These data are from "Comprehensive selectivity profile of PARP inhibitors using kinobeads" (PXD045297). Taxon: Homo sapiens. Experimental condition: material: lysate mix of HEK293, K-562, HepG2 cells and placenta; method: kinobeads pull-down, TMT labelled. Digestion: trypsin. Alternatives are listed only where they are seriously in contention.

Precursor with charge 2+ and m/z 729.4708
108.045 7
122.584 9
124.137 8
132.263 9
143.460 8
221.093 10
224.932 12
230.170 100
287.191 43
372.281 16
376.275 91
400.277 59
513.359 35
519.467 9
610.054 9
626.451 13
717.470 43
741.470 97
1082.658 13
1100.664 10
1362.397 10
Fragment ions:
376.275  y1+ +K(tmt)
717.470  y4+ +LLD
287.191  b1+ +(tmt)-G
400.277  b2+ +L
513.359  b3+ +I
741.470  b5+ +LD
1082.658  b8+ +LLD
372.281  a2+
230.170  cleaved tag
Proposed peptide: (tmt)-GLILDLLDK(tmt) - 99%
Elemental formula: C62[13C]8H122N12[15N]2O18; Calculated mass: 1456.9271 Da; Precursor mass error: -0.0 ppm; Explained intensity: 81%; Backbone bonds with an ion: 5 of 8; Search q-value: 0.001; Protein: Mitogen-activated protein kinase kinase kinase kinase 1 (MAP4K1, Q92918); Organism: Homo sapiens; Neutral mass: 1456.927 Da; Order not shown by the fragments: L4-D5, L6-D8